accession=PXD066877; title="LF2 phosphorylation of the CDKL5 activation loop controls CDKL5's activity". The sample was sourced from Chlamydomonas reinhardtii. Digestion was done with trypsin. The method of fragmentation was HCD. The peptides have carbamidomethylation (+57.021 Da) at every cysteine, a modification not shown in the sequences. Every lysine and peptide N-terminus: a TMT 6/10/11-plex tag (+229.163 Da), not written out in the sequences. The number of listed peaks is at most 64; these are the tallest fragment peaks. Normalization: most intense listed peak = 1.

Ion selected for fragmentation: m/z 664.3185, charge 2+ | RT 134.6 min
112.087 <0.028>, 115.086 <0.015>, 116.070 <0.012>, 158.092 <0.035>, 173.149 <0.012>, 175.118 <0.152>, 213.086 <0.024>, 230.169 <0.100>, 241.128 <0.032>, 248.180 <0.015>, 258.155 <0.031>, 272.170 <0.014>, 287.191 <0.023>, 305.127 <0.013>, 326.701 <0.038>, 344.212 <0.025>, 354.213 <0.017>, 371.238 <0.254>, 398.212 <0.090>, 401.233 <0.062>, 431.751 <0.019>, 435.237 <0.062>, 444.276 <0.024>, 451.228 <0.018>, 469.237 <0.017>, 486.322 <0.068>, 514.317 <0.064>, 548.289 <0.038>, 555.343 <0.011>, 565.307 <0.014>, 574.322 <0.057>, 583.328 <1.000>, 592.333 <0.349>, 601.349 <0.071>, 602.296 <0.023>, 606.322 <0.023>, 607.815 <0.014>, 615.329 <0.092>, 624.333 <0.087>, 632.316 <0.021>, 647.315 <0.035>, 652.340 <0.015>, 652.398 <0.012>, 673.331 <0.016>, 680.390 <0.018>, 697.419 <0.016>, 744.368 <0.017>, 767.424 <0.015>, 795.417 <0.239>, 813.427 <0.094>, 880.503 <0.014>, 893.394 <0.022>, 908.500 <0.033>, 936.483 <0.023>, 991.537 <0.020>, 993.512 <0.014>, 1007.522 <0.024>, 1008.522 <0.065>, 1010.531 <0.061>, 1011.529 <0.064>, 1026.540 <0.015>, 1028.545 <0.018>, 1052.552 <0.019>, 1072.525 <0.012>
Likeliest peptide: GGGLS(+79.97)PDLM(+15.99)R (prob. 99%)
Modified residues: phosphorylation on S5 and oxidation on M9
Chemical formula: C49[13C]4H92N14[15N]O20PS
Theoretical neutral mass: 1326.6206 Da
Share of listed intensity explained: 35%
Ions assigned:
112.087 <0.028> R-NH3 immonium, 115.086 <0.015> unassigned, 116.070 <0.012> unassigned, 158.092 <0.035> y1-NH3, 173.149 <0.012> unassigned, 175.118 <0.152> y1, 213.086 <0.024> unassigned, 230.169 <0.100> cleaved tag, 241.128 <0.032> unassigned, 248.180 <0.015> unassigned, 258.155 <0.031> y2-CH4SO, 272.170 <0.014> unassigned, 287.191 <0.023> b1, 305.127 <0.013> y2-NH3, 326.701 <0.038> unassigned, 344.212 <0.025> b2, 354.213 <0.017> unassigned, 371.238 <0.254> y3-CH4SO, 398.212 <0.090> unassigned, 401.233 <0.062> b3, 431.751 <0.019> unassigned, 435.237 <0.062> y3, 444.276 <0.024> unassigned, 451.228 <0.018> unassigned, 469.237 <0.017> unassigned, 486.322 <0.068> a4, 514.317 <0.064> b4, 548.289 <0.038> unassigned, 555.343 <0.011> unassigned, 565.307 <0.014> unassigned, 574.322 <0.057> unassigned, 583.328 <1.000> unassigned, 592.333 <0.349> unassigned, 601.349 <0.071> unassigned, 602.296 <0.023> unassigned, 606.322 <0.023> unassigned, 607.815 <0.014> unassigned, 615.329 <0.092> p-H3PO4²⁺, 624.333 <0.087> unassigned, 632.316 <0.021> p-CH4SO²⁺, 647.315 <0.035> y5, 652.340 <0.015> unassigned, 652.398 <0.012> unassigned, 673.331 <0.016> unassigned, 680.390 <0.018> b6-H3PO4, 697.419 <0.016> unassigned, 744.368 <0.017> unassigned, 767.424 <0.015> unassigned, 795.417 <0.239> b7-H3PO4, 813.427 <0.094> unassigned, 880.503 <0.014> unassigned, 893.394 <0.022> b7, 908.500 <0.033> b8-H3PO4, 936.483 <0.023> unassigned, 991.537 <0.020> unassigned, 993.512 <0.014> unassigned, 1007.522 <0.024> unassigned, 1008.522 <0.065> unassigned, 1010.531 <0.061> unassigned, 1011.529 <0.064> unassigned, 1026.540 <0.015> unassigned, 1028.545 <0.018> unassigned, 1052.552 <0.019> unassigned, 1072.525 <0.012> unassigned